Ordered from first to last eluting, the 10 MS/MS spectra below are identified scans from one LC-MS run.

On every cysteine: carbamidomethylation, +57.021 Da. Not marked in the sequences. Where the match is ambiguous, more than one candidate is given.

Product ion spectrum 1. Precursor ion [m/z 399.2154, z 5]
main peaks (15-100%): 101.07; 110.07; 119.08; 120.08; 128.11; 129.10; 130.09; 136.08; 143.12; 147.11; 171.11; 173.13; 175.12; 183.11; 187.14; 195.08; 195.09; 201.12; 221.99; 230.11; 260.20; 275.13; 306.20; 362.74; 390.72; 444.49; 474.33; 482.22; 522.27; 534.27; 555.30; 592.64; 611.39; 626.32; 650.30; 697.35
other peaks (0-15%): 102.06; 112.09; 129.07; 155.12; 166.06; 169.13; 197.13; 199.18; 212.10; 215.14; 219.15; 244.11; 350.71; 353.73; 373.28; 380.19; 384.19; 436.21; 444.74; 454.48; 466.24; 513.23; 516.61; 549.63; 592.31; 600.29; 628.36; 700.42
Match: VTQVDGHSSKNDIHTLLK
Certainty: secure
Peak annotations: 147.11 [y1]; 260.20 [y2]; 373.28 [y3]; 187.14 [y3(2+)]; 474.33 [y4]; 611.39 [y5]; 306.20 [y5(2+)]; 362.74 [y6(2+)]; 628.36 [y11(2+)]; 522.27 [y14(3+)]; 555.30 [y15(3+)]; 201.12 [b2]; 129.10 [y1-H2O]; 130.09 [y1-NH3]; 353.73 [y6-H2O(2+)]; 183.11 [b2-H2O]; 173.13 [a2]; 101.07 [immonium Q]; 110.07 [immonium H]

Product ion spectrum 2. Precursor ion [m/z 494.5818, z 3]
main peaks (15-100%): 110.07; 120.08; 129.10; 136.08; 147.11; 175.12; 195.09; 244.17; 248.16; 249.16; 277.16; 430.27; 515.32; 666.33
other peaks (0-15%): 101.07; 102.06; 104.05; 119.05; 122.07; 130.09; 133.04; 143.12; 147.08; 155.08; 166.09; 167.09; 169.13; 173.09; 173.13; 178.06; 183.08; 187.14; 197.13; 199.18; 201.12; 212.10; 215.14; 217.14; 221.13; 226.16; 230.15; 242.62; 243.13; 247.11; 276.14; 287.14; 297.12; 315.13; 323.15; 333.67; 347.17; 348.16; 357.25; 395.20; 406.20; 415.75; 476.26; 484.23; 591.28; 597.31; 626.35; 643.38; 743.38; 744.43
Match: YLEANM[Oxidation]TQSALPK
Certainty: secure
Peak annotations: 147.11 [y1]; 244.17 [y2]; 357.25 [y3]; 515.32 [y5]; 643.38 [y6]; 744.43 [y7]; 277.16 [b2]; 406.20 [b3]; 591.28 [b5]; 129.10 [y1-H2O]; 130.09 [y1-NH3]; 226.16 [y2-H2O]; 626.35 [y6-NH3]; 249.16 [a2]; 215.14 [int. LE-CO]; 243.13 [int. LE]; 287.14 [int. QSA]; 297.12 [int. EAN-H2O]; 315.13 [int. EAN]; 101.07 [immonium Q]; 102.06 [immonium E]; 104.05 [immonium M]; 136.08 [immonium Y]

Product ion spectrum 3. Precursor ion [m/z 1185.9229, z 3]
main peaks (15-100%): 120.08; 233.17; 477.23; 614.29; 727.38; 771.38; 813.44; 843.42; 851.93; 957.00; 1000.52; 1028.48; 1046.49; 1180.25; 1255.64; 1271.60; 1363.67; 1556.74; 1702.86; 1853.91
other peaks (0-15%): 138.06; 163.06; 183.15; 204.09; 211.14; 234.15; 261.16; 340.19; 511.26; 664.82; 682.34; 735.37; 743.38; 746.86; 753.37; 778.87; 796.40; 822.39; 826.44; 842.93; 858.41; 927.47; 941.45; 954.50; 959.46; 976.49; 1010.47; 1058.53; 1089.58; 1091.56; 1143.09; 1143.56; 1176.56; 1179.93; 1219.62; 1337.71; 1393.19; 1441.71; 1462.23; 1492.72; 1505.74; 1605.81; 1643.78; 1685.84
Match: FLSAQSHSTSPQGLDSPLPLEGSGAHQVLHNESK
Certainty: secure
Peak annotations: 234.15 [y2]; 477.23 [y4]; 614.29 [y5]; 727.38 [y6]; 826.44 [y7]; 954.50 [y8]; 1091.56 [y9]; 1219.62 [y11]; 1363.67 [y13]; 682.34 [y13(2+)]; 1492.72 [y14]; 746.86 [y14(2+)]; 1605.81 [y15]; 1702.86 [y16]; 851.93 [y16(2+)]; 957.00 [y18(2+)]; 1000.52 [y19(2+)]; 1143.09 [y22(2+)]; 1255.64 [y24(2+)]; 1393.19 [y27(2+)]; 261.16 [b2]; 771.38 [b7]; 858.41 [b8]; 959.46 [b9]; 1046.49 [b10]; 1143.56 [b11]; 1271.60 [b12]; 664.82 [b13(2+)]; 1441.71 [b14]; 1556.74 [b15]; 778.87 [b15(2+)]; 1643.78 [b16]; 822.39 [b16(2+)]; 1853.91 [b18]; 927.47 [b18(2+)]; 1685.84 [y16-NH3]; 842.93 [y16-H2O(2+)]; 843.42 [y16-NH3(2+)]; 753.37 [b7-H2O]; 941.45 [b9-H2O]; 1028.48 [b10-H2O]; 233.17 [a2]; 743.38 [a7]; 1179.93 [prec-H2O(3+)]; 1180.25 [prec-NH3(3+)]; 183.15 [int. PL-CO]; 211.14 [int. PL]; 340.19 [int. PLE]; 511.26 [int. PQGLD]; 120.08 [immonium F]

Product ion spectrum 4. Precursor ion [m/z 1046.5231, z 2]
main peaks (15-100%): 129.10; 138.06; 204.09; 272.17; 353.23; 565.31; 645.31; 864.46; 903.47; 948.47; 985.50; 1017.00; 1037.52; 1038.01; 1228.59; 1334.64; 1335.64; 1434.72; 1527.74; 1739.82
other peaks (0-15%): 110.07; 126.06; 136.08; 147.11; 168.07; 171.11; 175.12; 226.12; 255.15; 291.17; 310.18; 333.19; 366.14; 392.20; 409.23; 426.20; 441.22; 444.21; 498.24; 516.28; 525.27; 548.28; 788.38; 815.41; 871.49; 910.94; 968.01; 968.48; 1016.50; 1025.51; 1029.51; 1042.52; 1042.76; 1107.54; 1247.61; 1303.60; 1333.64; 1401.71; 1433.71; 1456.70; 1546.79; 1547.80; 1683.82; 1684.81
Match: VPRPDALDNESWGFVHPR
Certainty: secure
Peak annotations: 175.12 [y1]; 272.17 [y2]; 409.23 [y3]; 985.50 [y8]; 1228.59 [y10]; 1456.70 [y12]; 1527.74 [y13]; 1739.82 [y15]; 948.47 [y16(2+)]; 353.23 [b3]; 565.31 [b5]; 864.46 [b8]; 1107.54 [b10]; 1683.82 [b15]; 910.94 [b16(2+)]; 255.15 [y2-NH3]; 392.20 [y3-NH3]; 968.48 [y8-NH3]; 1037.52 [prec-H2O(2+)]; 1038.01 [prec-NH3(2+)]; 110.07 [immonium H]

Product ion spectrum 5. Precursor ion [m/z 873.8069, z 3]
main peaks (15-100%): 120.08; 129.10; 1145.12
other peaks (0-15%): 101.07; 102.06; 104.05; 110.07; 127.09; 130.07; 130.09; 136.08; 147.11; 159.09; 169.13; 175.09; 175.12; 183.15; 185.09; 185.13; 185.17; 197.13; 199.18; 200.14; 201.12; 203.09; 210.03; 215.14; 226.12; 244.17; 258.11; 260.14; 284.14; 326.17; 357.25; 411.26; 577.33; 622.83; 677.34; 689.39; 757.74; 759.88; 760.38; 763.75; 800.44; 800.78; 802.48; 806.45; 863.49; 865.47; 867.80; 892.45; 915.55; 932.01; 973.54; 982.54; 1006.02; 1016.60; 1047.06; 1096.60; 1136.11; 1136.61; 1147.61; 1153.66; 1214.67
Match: AMKPVETHSLQMLHTILSTGSPLK
Certainty: secure
Peak annotations: 147.11 [y1]; 357.25 [y3]; 689.39 [y7]; 802.48 [y8]; 915.55 [y9]; 1016.60 [y10]; 1153.66 [y11]; 577.33 [y11(2+)]; 863.49 [y16(2+)]; 932.01 [y17(2+)]; 982.54 [y18(2+)]; 1047.06 [y19(2+)]; 1096.60 [y20(2+)]; 1145.12 [y21(2+)]; 763.75 [y21(3+)]; 806.45 [y22(3+)]; 203.09 [b2]; 677.34 [b12(2+)]; 129.10 [y1-H2O]; 130.09 [y1-NH3]; 973.54 [y18-H2O(2+)]; 1136.11 [y21-H2O(2+)]; 175.09 [a2]; 867.80 [prec-H2O(3+)]; 169.13 [int. PV-CO]; 185.09 [int. SP]; 197.13 [int. PV]; 201.12 [int. SL]; 215.14 [int. TI]; 260.14 [int. MK]; 326.17 [int. PVE]; 101.07 [immonium Q]; 102.06 [immonium E]; 104.05 [immonium M]; 110.07 [immonium H]; 1136.61 [y21-H2O(2+)+i]

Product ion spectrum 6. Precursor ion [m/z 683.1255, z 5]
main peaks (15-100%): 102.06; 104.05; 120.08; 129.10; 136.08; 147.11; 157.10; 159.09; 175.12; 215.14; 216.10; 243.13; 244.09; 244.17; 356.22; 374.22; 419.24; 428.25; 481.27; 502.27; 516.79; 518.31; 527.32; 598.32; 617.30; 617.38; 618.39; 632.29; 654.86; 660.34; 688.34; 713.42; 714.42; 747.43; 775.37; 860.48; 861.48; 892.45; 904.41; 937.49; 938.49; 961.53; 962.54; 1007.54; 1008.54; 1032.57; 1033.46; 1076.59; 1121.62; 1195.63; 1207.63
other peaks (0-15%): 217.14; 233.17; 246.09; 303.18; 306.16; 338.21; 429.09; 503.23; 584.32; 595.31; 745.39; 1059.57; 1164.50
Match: AFIHHELLAYLYSSADQSSLMEESADQAQR selected as M+1
Certainty: probable
Peak annotations: 175.12 [y1]; 303.18 [y2]; 374.22 [y3]; 502.27 [y4]; 617.30 [y5]; 688.34 [y6]; 775.37 [y7]; 904.41 [y8]; 1033.46 [y9]; 1164.50 [y10]; 961.53 [b8]; 481.27 [b8(2+)]; 1032.57 [b9]; 516.79 [b9(2+)]; 1195.63 [b10]; 598.32 [b10(2+)]; 654.86 [b11(2+)]; 102.06 [immonium E]; 104.05 [immonium M]; 120.08 [immonium F]; 136.08 [immonium Y]; 962.54 [b8+i]
Likely also present: ELLFNEVVIMR (2+), giving 243.13 [b2]; 306.16 [y2]; 356.22 [b3]; 419.24 [y3]; 518.31 [y4]; 617.38 [y5]; 1007.54 [y8]

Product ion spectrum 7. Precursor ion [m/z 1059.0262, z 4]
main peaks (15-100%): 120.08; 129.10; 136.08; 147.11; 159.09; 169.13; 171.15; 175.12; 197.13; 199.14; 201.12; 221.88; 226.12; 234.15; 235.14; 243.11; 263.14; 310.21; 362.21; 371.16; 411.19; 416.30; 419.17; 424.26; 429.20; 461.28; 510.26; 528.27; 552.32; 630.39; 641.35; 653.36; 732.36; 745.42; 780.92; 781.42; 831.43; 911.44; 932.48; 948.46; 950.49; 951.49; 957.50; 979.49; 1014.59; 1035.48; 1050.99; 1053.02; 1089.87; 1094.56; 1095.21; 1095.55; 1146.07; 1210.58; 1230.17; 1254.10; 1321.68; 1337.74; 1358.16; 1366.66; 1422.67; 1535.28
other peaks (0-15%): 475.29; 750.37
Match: VVYVSDSVTPVLNQPQSEWFGSTLYDQVHPDDVDKLR
Certainty: secure
Peak annotations: 175.12 [y1]; 416.30 [y3]; 630.39 [y5]; 745.42 [y6]; 957.50 [y8]; 1094.56 [y9]; 1321.68 [y11]; 979.49 [y17(2+)]; 1053.02 [y18(2+)]; 1146.07 [y19(2+)]; 1210.58 [y20(2+)]; 1254.10 [y21(2+)]; 1366.66 [y23(2+)]; 911.44 [y23(3+)]; 1095.21 [y28(3+)]; 199.14 [b2]; 362.21 [b3]; 461.28 [b4]; 750.37 [b7]; 950.49 [b9]; 1358.16 [y23-NH3(2+)]; 732.36 [b7-H2O]; 831.43 [b8-H2O]; 932.48 [b9-H2O]; 171.15 [a2]; 169.13 [int. PV-CO]; 197.13 [int. PV]; 201.12 [int. VT]; 226.12 [int. QP]; 235.14 [int. VY-CO]; 243.11 [int. NQ]; 263.14 [int. VY]; 310.21 [int. PVL]; 424.26 [int. PVLN]; 552.32 [int. PVLNQ]; 120.08 [immonium F]; 136.08 [immonium Y]; 159.09 [immonium W]; 951.49 [b9+i]

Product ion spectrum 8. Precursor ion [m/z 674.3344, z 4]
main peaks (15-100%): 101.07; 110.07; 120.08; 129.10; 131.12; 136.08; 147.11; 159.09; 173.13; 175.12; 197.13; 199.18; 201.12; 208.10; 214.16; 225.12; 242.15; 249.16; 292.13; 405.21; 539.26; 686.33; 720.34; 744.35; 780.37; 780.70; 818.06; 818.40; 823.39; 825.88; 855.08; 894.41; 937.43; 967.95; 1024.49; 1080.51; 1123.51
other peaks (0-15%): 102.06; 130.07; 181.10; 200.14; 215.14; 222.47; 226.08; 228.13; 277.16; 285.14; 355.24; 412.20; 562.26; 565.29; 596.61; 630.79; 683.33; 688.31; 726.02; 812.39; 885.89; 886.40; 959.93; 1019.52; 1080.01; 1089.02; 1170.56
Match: LQLYQLFHYLNHWNHFGSGYR selected as M+1
Certainty: probable
Peak annotations: 175.12 [y1]; 539.26 [y5]; 686.33 [y6]; 823.39 [y7]; 412.20 [y7(2+)]; 937.43 [y8]; 1123.51 [y9]; 562.26 [y9(2+)]; 630.79 [y10(2+)]; 744.35 [y12(2+)]; 825.88 [y13(2+)]; 894.41 [y14(2+)]; 596.61 [y14(3+)]; 967.95 [y15(2+)]; 1024.49 [y16(2+)]; 683.33 [y16(3+)]; 726.02 [y17(3+)]; 780.37 [y18(3+)]; 818.06 [y19(3+)]; 242.15 [b2]; 355.24 [b3]; 885.89 [y14-NH3(2+)]; 1080.01 [y17-NH3(2+)]; 225.12 [b2-NH3]; 214.16 [a2]; 200.14 [int. LN-CO]; 228.13 [int. LN]; 249.16 [int. LY-CO]; 277.16 [int. LY]; 285.14 [int. FH]; 292.13 [int. YQ]; 405.21 [int. QLY]; 101.07 [immonium Q]; 110.07 [immonium H]; 120.08 [immonium F]; 136.08 [immonium Y]; 159.09 [immonium W]; 780.70 [y18(3+)+i]; 818.40 [y19(3+)+i]; 886.40 [y14-NH3(2+)+i]; 1080.51 [y17-NH3(2+)+i]

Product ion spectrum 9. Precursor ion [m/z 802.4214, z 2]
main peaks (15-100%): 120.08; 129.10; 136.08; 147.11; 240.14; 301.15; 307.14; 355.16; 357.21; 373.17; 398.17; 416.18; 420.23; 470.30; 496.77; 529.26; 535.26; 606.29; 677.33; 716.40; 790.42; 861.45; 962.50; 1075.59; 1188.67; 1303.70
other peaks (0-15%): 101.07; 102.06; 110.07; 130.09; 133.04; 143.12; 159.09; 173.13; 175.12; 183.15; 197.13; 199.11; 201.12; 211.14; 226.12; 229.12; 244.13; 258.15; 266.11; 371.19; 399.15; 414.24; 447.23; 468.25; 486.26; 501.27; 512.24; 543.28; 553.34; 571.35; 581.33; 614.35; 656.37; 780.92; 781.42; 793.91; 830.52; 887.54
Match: [Carbamyl]-EKDILTAIAADLCK
Certainty: secure
Peak annotations: 147.11 [y1]; 307.14 [y2]; 420.23 [y3]; 535.26 [y4]; 606.29 [y5]; 677.33 [y6]; 790.42 [y7]; 861.45 [y8]; 962.50 [y9]; 1075.59 [y10]; 1188.67 [y11]; 1303.70 [y12]; 716.40 [y13(2+)]; 301.15 [b2]; 416.18 [b3]; 529.26 [b4]; 129.10 [y1-H2O]; 130.09 [y1-NH3]; 398.17 [b3-H2O]; 399.15 [b3-NH3]; 512.24 [b4-NH3]; 501.27 [a4]; 793.91 [prec-NH3(2+)]; 201.12 [int. DI-CO]; 229.12 [int. DI]; 244.13 [int. KD]; 357.21 [int. KDI]; 371.19 [int. IAAD]; 470.30 [int. KDIL]; 102.06 [immonium E]; 133.04 [immonium C(cam)]

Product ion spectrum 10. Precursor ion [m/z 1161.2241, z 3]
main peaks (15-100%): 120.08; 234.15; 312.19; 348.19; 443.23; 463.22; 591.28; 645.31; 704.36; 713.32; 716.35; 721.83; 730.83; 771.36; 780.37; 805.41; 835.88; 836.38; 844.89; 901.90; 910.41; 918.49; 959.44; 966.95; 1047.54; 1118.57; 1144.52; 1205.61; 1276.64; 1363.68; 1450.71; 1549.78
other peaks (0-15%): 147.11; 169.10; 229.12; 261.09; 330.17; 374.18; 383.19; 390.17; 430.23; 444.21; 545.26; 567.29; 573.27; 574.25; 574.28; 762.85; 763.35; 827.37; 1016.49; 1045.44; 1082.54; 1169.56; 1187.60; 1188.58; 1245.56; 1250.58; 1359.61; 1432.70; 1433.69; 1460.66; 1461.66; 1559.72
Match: TPLMMAAENGQTNTVEMLVSSASAELTLQDNSK
Certainty: secure
Peak annotations: 147.11 [y1]; 234.15 [y2]; 348.19 [y3]; 463.22 [y4]; 591.28 [y5]; 704.36 [y6]; 805.41 [y7]; 918.49 [y8]; 1047.54 [y9]; 1118.57 [y10]; 1205.61 [y11]; 1276.64 [y12]; 1363.68 [y13]; 1450.71 [y14]; 1549.78 [y15]; 312.19 [b3]; 443.23 [b4]; 574.28 [b5]; 645.31 [b6]; 716.35 [b7]; 959.44 [b9]; 1144.52 [b11]; 1245.56 [b12]; 1359.61 [b13]; 1460.66 [b14]; 1559.72 [b15]; 573.27 [y5-H2O]; 574.25 [y5-NH3]; 1187.60 [y11-H2O]; 1188.58 [y11-NH3]; 1432.70 [y14-H2O]; 1433.69 [y14-NH3]; 229.12 [int. VE]; 261.09 [int. EM]; 330.17 [int. TVE]; 374.18 [int. EML]; 444.21 [int. NTVE]; 1461.66 [b14+i]

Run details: Species sampled: Homo sapiens. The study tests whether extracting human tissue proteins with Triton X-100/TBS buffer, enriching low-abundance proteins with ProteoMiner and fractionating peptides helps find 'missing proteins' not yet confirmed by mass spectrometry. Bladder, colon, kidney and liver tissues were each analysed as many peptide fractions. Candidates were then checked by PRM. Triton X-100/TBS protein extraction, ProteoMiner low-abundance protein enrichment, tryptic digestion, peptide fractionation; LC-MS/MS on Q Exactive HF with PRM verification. Sample details: material: bladder tissue; method: LC-MS/MS, Q Exactive HF. Proteins were digested with trypsin. For these spectra the fragmentation method was HCD.